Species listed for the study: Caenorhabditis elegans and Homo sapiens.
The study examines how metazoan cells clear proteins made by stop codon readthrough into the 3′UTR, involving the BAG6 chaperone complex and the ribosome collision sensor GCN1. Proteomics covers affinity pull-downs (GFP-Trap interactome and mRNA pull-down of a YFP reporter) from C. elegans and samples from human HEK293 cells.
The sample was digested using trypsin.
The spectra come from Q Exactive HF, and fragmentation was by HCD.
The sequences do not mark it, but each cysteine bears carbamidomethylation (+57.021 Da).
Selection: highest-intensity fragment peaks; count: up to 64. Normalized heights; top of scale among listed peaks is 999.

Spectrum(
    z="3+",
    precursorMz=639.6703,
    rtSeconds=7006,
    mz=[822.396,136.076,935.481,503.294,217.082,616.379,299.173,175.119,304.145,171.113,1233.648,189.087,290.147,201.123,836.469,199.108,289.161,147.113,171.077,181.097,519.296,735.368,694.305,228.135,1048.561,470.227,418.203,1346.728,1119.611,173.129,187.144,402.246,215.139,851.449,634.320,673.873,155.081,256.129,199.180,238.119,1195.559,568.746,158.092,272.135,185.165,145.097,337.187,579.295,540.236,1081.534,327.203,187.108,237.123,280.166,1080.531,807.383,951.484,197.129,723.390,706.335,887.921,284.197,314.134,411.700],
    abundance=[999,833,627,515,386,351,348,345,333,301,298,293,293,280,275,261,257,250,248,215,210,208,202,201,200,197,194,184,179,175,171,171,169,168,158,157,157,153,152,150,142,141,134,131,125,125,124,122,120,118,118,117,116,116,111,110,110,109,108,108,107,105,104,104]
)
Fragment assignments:
147.11  y1
519.30  y4
634.32  y5
735.37  y6
822.40  y7
411.70  y7^2+
935.48  y8
1048.56  y9
1119.61  y10
1233.65  y11
1346.73  y12
673.87  y12^2+
723.39  y13^2+
217.08  b2
189.09  a2
238.12  internal GPT-18
256.13  internal GPT
299.17  internal INA
327.20  internal VIN
Top candidate: TDGPTVINALISTDSERK 99%
Modified residues: none
Chemical formula: C80H137N23O31
Bond coverage: 12 of 17
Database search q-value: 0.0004
Order taken from the database: T1-D2, G3-T5, S15-R17